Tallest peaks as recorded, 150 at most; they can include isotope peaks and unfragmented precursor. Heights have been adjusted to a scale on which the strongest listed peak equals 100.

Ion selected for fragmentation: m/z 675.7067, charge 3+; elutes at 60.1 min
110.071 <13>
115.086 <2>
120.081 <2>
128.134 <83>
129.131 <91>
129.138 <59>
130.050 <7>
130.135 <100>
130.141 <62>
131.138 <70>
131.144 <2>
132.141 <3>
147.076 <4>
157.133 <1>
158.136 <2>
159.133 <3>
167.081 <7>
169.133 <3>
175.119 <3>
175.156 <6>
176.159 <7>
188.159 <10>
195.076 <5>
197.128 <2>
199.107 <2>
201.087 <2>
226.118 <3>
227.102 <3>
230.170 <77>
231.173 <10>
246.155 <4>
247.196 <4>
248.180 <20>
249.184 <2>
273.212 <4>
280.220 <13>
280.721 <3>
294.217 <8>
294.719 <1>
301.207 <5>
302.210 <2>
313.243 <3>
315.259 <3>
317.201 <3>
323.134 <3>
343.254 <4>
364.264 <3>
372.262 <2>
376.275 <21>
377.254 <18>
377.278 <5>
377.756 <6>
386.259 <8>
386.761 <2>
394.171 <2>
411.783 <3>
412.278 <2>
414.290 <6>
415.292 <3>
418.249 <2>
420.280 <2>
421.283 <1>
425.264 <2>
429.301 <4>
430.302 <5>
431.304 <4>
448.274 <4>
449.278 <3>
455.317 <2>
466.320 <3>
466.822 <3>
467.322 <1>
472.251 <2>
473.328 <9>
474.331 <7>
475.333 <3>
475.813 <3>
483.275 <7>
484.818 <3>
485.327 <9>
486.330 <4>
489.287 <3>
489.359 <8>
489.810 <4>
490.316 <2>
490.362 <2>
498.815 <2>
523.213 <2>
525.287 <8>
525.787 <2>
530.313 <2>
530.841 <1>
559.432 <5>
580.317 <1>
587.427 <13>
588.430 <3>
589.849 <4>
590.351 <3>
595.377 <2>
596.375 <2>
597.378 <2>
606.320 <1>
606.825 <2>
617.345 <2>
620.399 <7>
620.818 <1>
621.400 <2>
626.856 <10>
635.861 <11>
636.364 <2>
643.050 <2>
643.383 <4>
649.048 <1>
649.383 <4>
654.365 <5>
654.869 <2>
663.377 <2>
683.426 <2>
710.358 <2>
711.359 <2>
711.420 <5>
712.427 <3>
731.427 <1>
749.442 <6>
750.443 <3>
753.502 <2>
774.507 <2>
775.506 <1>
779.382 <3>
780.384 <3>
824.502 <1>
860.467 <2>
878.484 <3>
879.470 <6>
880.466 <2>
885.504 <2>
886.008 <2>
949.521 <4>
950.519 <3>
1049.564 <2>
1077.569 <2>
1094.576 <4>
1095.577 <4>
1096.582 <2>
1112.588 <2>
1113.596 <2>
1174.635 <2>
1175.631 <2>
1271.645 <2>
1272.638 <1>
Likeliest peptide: [+229.1629]-K[+229.1629]PS[+79.9663]PQAEEMLK[+229.1629]
Assignment confidence: 99%
Competing matches: none found
Modifications: a TMT 6/10/11-plex tag on the N-terminus, a TMT 6/10/11-plex tag on K1, phosphorylation on S3 and a TMT 6/10/11-plex tag on K11
Elemental formula: C78[13C]12H153N17[15N]3O27PS
Monoisotopic mass: 2024.0986 Da
Mass error: -0.2 ppm
Share of listed intensity explained: 64%
Cleavages seen: 9 of 10
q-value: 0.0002
Organism: Homo sapiens
Residues whose order the peaks leave open: P2-S3
Annotated peaks: 376.275 -> y1; 489.359 -> y2; 620.399 -> y3; 749.442 -> y4; 878.484 -> y5; 949.521 -> y6; 1077.569 -> y7; 1174.635 -> y8; 587.427 -> b1; 294.217 -> b1(2+); 731.427 -> y4-H2O; 860.467 -> y5-H2O; 753.502 -> b3-H3PO4; 377.254 -> b3-H3PO4(2+); 489.810 -> b5-H3PO4(2+); 589.849 -> b7-H3PO4(2+); 654.365 -> b8-H3PO4(2+); 559.432 -> a1; 643.050 -> precursor-H3PO4(3+); 230.170 -> intact tag; 128.134 -> reporter; 129.131 -> reporter; 129.138 -> reporter; 130.135 -> reporter; 130.141 -> reporter; 131.138 -> reporter; 131.144 -> reporter; 132.141 -> reporter isotope; 231.173 -> intact tag isotope; 294.719 -> b1(2+) isotope; 377.278 -> y1 isotope; 377.756 -> b3-H3PO4(2+) isotope; 490.316 -> b5-H3PO4(2+) isotope; 490.362 -> y2 isotope; 588.430 -> b1 isotope; 590.351 -> b7-H3PO4(2+) isotope; 621.400 -> y3 isotope; 643.383 -> precursor-H3PO4(3+) isotope; 654.869 -> b8-H3PO4(2+) isotope; 750.443 -> y4 isotope; 950.519 -> y6 isotope; 1175.631 -> y8 isotope

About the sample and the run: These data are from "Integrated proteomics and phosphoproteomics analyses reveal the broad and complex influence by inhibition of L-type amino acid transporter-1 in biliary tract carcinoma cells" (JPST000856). The specimen is from Homo sapiens. Conditions of this sample: strain: KKU-213; material: biliary tract cancer cells; extract: IMAC phosphopeptide enrichment. Peptides were generated by digestion with trypsin. Instrument for these spectra: Q Exactive.